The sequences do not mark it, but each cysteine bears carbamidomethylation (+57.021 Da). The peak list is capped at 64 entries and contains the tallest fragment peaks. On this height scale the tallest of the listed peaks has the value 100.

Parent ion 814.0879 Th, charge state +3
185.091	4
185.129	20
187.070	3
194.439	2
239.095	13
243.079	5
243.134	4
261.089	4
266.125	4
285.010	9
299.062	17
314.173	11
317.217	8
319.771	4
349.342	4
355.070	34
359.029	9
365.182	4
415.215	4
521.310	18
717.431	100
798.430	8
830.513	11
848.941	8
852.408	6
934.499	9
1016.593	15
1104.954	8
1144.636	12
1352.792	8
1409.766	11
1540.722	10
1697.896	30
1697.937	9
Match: AIEMEGLTWGAHQWIPVGFGIK
Chance of being right: 99%
Runners-up: none found
Theoretical neutral mass: 2439.2409 Da
Precursor error: +0.4 ppm
Intensity explained: 57%
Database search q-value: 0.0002
Protein match: Translation elongation factor 1 subunit beta (EFB1, A0A1D8PM35)
Protein positions: 152-173
Order not shown by the fragments: A1-I2, M4-L7, G10-H12, P16-V17, G18-F19, G20-K22
Fragment ions:
mz,ion
185.129,b2
187.070,int. EG
243.079,int. EM-H2O
243.134,int. IE
261.089,int. EM
266.125,int. HQ
314.173,b3
317.217,y3
521.310,y5
717.431,y7
798.430,y14++
830.513,y8
848.941,y15++
1016.593,y9
1144.636,y10
1409.766,y13

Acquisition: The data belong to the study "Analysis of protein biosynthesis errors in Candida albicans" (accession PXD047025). The sample under study is from Candida albicans. Enzyme used for proteolysis: trypsin. Run on Q Exactive.